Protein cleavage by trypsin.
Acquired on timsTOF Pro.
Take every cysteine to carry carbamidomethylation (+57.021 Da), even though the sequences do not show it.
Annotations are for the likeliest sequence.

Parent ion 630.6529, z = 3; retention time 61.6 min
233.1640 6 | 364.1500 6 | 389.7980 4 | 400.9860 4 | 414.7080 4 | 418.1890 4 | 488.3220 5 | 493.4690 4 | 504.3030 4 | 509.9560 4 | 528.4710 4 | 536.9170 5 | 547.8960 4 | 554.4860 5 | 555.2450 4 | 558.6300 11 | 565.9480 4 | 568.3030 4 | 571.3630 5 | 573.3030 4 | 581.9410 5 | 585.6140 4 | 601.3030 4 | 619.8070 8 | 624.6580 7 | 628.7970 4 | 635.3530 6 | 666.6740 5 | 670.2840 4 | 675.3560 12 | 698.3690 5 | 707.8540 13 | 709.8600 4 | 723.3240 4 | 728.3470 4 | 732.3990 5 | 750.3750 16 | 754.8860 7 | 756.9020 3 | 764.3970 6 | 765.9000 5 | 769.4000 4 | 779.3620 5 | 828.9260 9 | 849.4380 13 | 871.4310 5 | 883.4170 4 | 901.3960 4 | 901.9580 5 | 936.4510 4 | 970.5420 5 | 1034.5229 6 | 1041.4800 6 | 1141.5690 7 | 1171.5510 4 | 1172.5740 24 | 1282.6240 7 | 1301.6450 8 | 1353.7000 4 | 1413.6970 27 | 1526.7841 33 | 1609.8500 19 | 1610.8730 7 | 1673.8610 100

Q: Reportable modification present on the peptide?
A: Affirmative: oxidation on M12.

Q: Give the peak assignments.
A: y4 488.3220, y5 635.3530, y6 750.3750, y7 849.4380, y9 1034.5229, y12 1413.6970, y13 1526.7841, y14 1673.8610, y15^2 901.9580, b3 364.1500, b9 1041.4800, y11-18 1282.6240, y12-18^2 698.3690, y13-18^2 754.8860, y14-64 1609.8500, y14-17^2 828.9260, precursor-18^3 624.6580

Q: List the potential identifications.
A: SEFLLEHGQVDM[Oxidation]IISR
Est. probability: 99%

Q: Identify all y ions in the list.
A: y4, y5, y6, y7, y9, y12, y13, y14 and y15.